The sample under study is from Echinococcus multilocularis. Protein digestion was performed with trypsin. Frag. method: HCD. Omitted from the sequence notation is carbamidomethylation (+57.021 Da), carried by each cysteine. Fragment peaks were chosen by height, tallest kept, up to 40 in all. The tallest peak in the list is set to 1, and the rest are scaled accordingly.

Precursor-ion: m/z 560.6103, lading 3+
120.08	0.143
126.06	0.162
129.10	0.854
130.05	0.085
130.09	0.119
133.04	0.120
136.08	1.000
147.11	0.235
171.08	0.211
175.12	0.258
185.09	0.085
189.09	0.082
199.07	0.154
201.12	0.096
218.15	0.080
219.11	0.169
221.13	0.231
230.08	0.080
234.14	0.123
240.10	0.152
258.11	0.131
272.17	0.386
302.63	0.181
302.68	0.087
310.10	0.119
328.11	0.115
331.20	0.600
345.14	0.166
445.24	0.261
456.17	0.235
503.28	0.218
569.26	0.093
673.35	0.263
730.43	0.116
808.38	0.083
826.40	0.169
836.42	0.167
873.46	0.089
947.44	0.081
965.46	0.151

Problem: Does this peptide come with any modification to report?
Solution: No modification to report.

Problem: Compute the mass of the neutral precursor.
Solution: M = (m/z − 1.00728) × 3 = 1678.809 Da.

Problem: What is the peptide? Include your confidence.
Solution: ESEQIKEYLDNPSK
Match probability: 99%
Also possible: n/a

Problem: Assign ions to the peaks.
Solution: 147.11 y1 +K, 234.14 y2 +S, 331.20 y3 +P, 445.24 y4 +N, 673.35 y6 +LD, 836.42 y7 +Y, 965.46 y8 +E, 129.10 y1-H2O, 130.09 y1-NH3, 947.44 y8-H2O, 199.07 b2-H2O, 328.11 b3-H2O, 456.17 b4-H2O, 569.26 b5-H2O, 826.40 b7-H2O, 189.09 a2, 185.09 int(PS), 230.08 int(DN), 240.10 int(EQ-H2O), 258.11 int(EQ), 345.14 int(SEQ), 136.08 immonium Y

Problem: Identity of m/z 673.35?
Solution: The peak at m/z 673.35 is assigned to y6, which represents the last 6 residues (LDNPSK), charge 1+.

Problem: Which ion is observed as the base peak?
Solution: m/z 136.08 = immonium Y; the immonium ion of tyrosine.

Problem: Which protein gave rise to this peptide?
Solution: 60S acidic ribosomal protein P0 (A0A068Y9A4), residues 261 to 274.

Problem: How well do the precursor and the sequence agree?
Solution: The calculated m/z equals 560.6089; accordingly, the error equals +2.4 ppm.